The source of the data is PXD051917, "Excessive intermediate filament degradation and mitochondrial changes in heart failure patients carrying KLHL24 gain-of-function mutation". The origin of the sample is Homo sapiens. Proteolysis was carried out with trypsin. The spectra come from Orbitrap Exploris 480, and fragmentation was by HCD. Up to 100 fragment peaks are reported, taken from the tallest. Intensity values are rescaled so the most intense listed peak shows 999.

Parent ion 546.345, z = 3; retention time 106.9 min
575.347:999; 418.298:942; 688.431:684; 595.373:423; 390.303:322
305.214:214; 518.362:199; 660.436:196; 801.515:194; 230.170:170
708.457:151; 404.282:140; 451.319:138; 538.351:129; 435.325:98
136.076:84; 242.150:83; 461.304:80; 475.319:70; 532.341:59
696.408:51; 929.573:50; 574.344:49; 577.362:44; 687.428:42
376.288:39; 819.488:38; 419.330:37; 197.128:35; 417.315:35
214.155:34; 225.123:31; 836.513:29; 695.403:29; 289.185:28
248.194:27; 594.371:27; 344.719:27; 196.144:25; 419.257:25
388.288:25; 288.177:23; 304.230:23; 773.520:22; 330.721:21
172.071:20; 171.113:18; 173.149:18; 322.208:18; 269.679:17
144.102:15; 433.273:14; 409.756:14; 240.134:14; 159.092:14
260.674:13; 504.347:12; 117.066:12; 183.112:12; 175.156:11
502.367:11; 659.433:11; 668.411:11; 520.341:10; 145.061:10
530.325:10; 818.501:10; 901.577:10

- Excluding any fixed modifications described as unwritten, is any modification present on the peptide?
  Yes, a TMTpro tag on the N-terminus and a TMTpro tag on K10.

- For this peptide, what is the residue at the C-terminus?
  K, that is, lysine.

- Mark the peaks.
  117.066 is internal GS-CO | 145.061 is internal GS | 171.113 is internal LG | 172.071 is internal GN | 214.155 is internal LQ-CO | 242.150 is internal LQ | 260.674 is y2-H2O²⁺ | 269.679 is y2²⁺ | 289.185 is y3-H2O²⁺ | 305.214 is whole tag | 376.288 is a1 | 404.282 is b1 | 409.756 is y5-H2O²⁺ | 451.319 is y1 | 461.304 is b2 | 520.341 is y2-H2O | 538.351 is y2 | 575.347 is b3 | 577.362 is y3-H2O | 595.373 is y3 | 660.436 is a4 | 688.431 is b4 | 708.457 is y4 | 773.520 is a5 | 801.515 is b5 | 818.501 is y5-H2O | 819.488 is y5-NH3 | 836.513 is y5 | 901.577 is a6 | 929.573 is b6

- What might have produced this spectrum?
  [TMTpro]-VGNILQLGSK[TMTpro] (0.99)